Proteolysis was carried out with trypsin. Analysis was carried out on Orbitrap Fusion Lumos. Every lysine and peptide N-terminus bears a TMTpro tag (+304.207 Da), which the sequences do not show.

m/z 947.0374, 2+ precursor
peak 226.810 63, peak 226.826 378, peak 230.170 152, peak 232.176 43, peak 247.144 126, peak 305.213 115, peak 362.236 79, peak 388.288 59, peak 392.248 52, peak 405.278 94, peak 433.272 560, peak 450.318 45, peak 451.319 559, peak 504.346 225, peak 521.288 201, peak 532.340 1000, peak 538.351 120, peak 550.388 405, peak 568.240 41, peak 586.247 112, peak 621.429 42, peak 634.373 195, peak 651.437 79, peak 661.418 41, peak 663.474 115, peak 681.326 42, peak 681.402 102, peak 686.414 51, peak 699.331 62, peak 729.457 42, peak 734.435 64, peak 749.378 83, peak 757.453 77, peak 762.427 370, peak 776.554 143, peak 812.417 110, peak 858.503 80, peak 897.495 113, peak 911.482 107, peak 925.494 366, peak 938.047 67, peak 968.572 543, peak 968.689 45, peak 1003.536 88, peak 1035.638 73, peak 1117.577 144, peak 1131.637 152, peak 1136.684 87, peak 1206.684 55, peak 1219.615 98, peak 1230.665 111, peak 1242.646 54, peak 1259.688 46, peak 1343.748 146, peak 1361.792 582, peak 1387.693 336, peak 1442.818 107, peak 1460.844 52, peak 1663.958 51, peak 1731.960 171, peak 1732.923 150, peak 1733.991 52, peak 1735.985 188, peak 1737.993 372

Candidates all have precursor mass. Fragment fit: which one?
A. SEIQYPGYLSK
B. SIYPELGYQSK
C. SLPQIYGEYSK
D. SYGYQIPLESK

A; SEIQYPGYLSK. Matched b and y ions by option: 11 for A, 3 for B, 3 for C and 3 for D.

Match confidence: near certain
Peak annotations:
  305.213 cleaved tag
  392.248 b(1)
  451.319 y(1)
  521.288 b(2)
  538.351 y(2)
  634.373 b(3)
  651.437 y(3)
  734.435 a(4)
  762.427 b(4)
  897.495 a(5)
  925.494 b(5)
  968.572 y(6)
  1131.637 y(7)
  1259.688 y(8)
Looks chimeric with: VGTVTPNVAEAVK (2+, m/z 947.07): y(2) 550.388, y(3) 621.429, b(4) 661.418, b(11) 1343.748, b(12) 1442.818